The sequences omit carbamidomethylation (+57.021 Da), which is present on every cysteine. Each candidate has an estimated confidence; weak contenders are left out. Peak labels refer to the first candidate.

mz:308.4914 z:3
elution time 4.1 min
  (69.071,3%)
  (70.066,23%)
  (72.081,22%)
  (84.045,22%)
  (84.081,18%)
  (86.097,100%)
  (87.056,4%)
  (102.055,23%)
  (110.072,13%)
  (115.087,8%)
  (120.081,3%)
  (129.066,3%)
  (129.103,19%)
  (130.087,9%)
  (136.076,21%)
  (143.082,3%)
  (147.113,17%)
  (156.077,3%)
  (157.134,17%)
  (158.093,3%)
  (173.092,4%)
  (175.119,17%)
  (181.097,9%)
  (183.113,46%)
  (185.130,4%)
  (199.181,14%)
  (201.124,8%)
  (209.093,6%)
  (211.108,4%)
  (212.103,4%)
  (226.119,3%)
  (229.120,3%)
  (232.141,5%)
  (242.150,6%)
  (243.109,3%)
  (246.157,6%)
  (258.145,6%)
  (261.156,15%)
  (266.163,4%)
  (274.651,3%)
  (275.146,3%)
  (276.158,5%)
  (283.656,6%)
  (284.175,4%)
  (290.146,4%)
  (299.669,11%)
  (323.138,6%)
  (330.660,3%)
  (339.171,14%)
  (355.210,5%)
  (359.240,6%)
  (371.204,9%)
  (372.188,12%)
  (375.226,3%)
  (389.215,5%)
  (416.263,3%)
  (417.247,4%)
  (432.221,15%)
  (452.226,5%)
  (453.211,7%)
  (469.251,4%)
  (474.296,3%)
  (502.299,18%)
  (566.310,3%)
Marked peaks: {"102.055": "a1", "70.066": "imm P", "72.081": "imm V", "84.045": "imm E-H2O", "129.103": "y1-H2O", "84.081": "imm K-NH3", "147.113": "y1", "339.171": "y6-H2O²⁺", "110.072": "imm H", "130.087": "y1-NH3", "201.124": "a2", "283.656": "y5²⁺", "452.226": "y4-NH3", "355.210": "y3", "469.251": "y4", "284.175": "y2", "211.108": "b2-H2O", "87.056": "imm N", "266.163": "y2-H2O", "275.146": "y5-NH3²⁺", "229.120": "b2", "566.310": "y5"}
First choice: EVEPNAHK
Reliability: almost certain, 99%
Formula: C39H62N12O14
Calculated monoisotopic mass: 922.4508 Da
Mass error: +1.6 ppm
Intensity explained: 35%
Backbone bonds with an ion: 6 of 7
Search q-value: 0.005
Observed mass: 922.452 Da
Order not fixed by the main ion series: E1-V2

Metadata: The study's record names Caenorhabditis elegans and Homo sapiens. The peptides come from proteins digested with trypsin. Instrument: Q Exactive HF; fragmentation: HCD.